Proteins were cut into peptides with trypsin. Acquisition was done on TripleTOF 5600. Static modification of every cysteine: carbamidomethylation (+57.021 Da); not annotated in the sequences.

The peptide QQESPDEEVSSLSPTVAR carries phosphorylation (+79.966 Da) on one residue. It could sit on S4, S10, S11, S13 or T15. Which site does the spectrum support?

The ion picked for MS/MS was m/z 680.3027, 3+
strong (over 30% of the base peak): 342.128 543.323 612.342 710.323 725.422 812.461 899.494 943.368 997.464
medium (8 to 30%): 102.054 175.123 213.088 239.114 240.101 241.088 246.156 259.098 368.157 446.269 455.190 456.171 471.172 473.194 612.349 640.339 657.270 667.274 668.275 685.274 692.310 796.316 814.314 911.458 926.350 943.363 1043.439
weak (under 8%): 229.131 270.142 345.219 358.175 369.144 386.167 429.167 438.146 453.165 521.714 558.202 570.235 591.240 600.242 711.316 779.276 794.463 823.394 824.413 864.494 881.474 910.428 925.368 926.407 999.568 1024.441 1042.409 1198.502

The modification lies on S13, hence QQESPDEEVSSLS[+79.9663]PTVAR. S13 accounts for y6 at 710.323 and y7 at 823.394, which S11 cannot do. Compatible with y4 at 446.269 and y5 at 543.323: S13. Not compatible: T15. Modification at S13 explains y6 at 710.323, y7 at 823.394 and y8 at 910.428; modification at S10 does not.

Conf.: very strong, 99%
Peak labels: 246.156 y2, 345.219 y3, 446.269 y4, 543.323 y5, 710.323 y6, 823.394 y7, 910.428 y8, 997.464 y9, 386.167 b3, 473.194 b4, 685.274 b6, 814.314 b7, 943.363 b8, 1042.409 b9, 612.349 y6-H3PO4, 692.310 y6-H2O, 725.422 y7-H3PO4, 812.461 y8-H3PO4, 899.494 y9-H3PO4, 239.114 b2-H2O, 240.101 b2-NH3, 368.157 b3-H2O, 369.144 b3-NH3, 455.190 b4-H2O, 456.171 b4-NH3, 667.274 b6-H2O, 796.316 b7-H2O, 925.368 b8-H2O, 926.350 b8-NH3, 1024.441 b9-H2O, 1198.502 b11-H2O, 229.131 a2, 358.175 a3, 342.128 int. PDE, 471.172 int. PDEE, 570.235 int. PDEEV, 657.270 int. PDEEVS, 102.054 immonium E